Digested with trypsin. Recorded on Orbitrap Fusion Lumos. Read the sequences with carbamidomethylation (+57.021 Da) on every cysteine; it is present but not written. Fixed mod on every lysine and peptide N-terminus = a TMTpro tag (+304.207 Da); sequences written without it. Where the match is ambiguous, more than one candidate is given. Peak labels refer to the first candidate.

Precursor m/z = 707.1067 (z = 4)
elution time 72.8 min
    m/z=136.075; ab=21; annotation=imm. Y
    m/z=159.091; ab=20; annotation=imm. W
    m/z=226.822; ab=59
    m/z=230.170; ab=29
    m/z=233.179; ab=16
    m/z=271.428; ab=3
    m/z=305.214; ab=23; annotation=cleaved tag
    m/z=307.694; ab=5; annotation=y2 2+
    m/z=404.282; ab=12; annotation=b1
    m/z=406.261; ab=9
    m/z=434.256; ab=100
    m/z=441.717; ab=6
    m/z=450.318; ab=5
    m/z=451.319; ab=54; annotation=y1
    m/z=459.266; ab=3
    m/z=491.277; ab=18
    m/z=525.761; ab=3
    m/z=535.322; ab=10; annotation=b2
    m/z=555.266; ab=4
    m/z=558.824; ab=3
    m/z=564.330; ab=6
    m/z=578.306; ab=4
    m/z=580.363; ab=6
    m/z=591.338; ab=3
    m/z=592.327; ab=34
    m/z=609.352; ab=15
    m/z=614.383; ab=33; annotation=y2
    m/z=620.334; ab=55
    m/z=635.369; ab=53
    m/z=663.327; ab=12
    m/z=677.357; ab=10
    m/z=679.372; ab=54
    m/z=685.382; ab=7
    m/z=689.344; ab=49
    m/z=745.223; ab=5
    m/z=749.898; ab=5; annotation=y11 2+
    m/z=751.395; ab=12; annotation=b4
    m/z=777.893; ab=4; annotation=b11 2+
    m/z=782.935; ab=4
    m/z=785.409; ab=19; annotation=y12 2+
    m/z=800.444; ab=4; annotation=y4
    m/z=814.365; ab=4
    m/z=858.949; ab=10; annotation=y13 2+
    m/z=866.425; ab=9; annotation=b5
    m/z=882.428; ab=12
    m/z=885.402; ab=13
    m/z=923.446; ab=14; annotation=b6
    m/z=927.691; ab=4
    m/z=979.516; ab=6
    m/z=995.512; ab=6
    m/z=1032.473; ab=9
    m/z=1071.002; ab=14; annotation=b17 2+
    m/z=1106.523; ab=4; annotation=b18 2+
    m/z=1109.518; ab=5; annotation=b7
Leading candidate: VMTDN[Deamidated]GWFAARPSGTEDAYK [99%]
PTMs: deamidation on N5; Molecular formula: C113[13C]14H191N27[15N]4O39S; Theoretical neutral mass: 2824.3987 Da; Precursor error: -0.4 ppm; Share of listed intensity explained: 31%; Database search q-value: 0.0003; Order not shown by the fragments: T3-D4, A10-R11, P12-E16